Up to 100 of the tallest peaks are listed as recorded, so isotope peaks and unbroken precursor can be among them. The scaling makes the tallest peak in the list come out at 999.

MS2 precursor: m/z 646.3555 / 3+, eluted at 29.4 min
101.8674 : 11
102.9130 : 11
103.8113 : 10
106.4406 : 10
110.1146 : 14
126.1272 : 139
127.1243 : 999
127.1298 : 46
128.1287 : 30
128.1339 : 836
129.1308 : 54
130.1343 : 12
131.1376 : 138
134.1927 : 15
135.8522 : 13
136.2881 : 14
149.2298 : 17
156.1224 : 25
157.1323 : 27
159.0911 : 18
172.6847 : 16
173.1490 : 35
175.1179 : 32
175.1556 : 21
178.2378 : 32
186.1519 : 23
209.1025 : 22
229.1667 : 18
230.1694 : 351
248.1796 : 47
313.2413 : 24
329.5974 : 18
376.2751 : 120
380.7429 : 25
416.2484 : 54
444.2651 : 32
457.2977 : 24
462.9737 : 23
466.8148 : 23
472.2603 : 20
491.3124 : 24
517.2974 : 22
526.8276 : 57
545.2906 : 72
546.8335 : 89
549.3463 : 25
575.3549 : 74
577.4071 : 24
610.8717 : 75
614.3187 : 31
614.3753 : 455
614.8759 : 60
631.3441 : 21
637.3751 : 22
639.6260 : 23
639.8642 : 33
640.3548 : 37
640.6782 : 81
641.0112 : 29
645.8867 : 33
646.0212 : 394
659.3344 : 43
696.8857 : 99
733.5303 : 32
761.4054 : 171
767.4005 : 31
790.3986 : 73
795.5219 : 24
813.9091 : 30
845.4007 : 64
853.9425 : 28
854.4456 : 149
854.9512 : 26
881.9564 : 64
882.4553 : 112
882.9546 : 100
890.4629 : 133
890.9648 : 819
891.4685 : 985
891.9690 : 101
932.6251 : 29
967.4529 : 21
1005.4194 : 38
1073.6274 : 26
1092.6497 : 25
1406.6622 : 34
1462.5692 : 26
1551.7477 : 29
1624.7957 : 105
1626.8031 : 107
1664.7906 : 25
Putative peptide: [TMT6plex]-WENGEC[Carbamidomethyl]AQK[TMT6plex]K[TMT6plex] (prob. 0.99)
PTMs: a TMT 6/10/11-plex tag on the N-terminus, carbamidomethylation on C6, a TMT 6/10/11-plex tag on K9 and a TMT 6/10/11-plex tag on K10
Elemental formula: C76[13C]12H140N19[15N]3O24S
Calculated monoisotopic mass: 1936.0445 Da
Precursor mass error: +0.1 ppm
Explained intensity: 43%
Backbone bonds with an ion: 7 of 9
Source protein: Beta-lactoglobulin (LGB, P02754)
Protein's organism: Bos taurus
Precursor neutral mass: 1936.045 Da
Residues whose order the peaks leave open: G4-E5, A7-Q8
Fragment annotation: reporter = 126.1272; reporter = 127.1243; reporter = 127.1298; reporter = 128.1287; reporter = 128.1339; reporter = 129.1308; reporter = 130.1343; reporter = 131.1376; immonium W = 159.0911; whole tag = 230.1694; y1 = 376.2751; b1 = 416.2484; y4(2+) = 466.8148; a2 = 517.2974; b2 = 545.2906; y5(2+) = 546.8335; a3 = 631.3441; y7(2+) = 639.8642; precursor-H2O(3+) = 640.3548; precursor-NH3(3+) = 640.6782; precursor-NH3(3+) iso1 = 641.0112; b3 = 659.3344; y8(2+) = 696.8857; y2 = 733.5303; y9(2+) = 761.4054; b5 = 845.4007; y4 = 932.6251; b6 = 1005.4194; y5 = 1092.6497

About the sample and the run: This one is from Felis catus. Conditions of this sample: material: kidney cortex. The digest was prepared with trypsin. The peptides were measured on Orbitrap Fusion Lumos.